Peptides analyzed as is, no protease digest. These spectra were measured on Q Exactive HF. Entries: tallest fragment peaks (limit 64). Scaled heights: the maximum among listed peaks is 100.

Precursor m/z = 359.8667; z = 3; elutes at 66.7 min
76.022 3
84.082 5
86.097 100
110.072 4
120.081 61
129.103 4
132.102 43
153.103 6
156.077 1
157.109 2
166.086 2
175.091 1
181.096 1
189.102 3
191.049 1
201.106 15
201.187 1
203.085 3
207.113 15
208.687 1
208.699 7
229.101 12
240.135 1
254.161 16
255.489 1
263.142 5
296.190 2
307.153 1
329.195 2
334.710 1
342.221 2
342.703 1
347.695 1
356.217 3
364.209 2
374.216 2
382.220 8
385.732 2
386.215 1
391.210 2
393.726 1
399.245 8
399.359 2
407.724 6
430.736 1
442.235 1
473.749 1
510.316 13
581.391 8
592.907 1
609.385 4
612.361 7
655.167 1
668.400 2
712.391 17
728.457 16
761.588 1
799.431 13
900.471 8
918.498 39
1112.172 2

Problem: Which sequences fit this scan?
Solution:
#1 RPQKVCSFL | 99%

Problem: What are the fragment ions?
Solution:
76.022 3 ?
84.082 5 imm K-NH3
86.097 100 imm L/I
110.072 4 ?
120.081 61 imm F
129.103 4 ?
132.102 43 y1
153.103 6 ?
156.077 1 ?
157.109 2 ?
166.086 2 ?
175.091 1 internal-VC-CO
181.096 1 ?
189.102 3 ?
191.049 1 internal-CS
201.106 15 ?
201.187 1 ?
203.085 3 internal-VC
207.113 15 ?
208.687 1 ?
208.699 7 ?
229.101 12 ?
240.135 1 ?
254.161 16 b2
255.489 1 ?
263.142 5 ?
296.190 2 b5-H2O++
307.153 1 ?
329.195 2 ?
334.710 1 ?
342.221 2 ?
342.703 1 ?
347.695 1 b6-H2O++
356.217 3 ?
364.209 2 b3-H2O
374.216 2 ?
382.220 8 b3
385.732 2 ?
386.215 1 ?
391.210 2 b7-H2O++
393.726 1 ?
399.245 8 ?
399.359 2 ?
407.724 6 ?
430.736 1 ?
442.235 1 ?
473.749 1 b8++
510.316 13 b4
581.391 8 a5
592.907 1 ?
609.385 4 b5
612.361 7 ?
655.167 1 ?
668.400 2 ?
712.391 17 b6
728.457 16 ?
761.588 1 ?
799.431 13 b7
900.471 8 ?
918.498 39 ?
1112.172 2 ?

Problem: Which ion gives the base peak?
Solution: m/z 86.097 is due to imm L/I, that is, the immonium ion of leucine or isoleucine.

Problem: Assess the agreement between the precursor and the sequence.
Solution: Referenced to the computed m/z of 359.8673, the error is -1.7 ppm.

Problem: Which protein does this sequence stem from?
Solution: Guanine nucleotide-binding protein G(I)/G(S)/G(O) subunit gamma-5B (GNG5B, A0A804HLA8), residues 60 to 68 (shared; other genes: 1).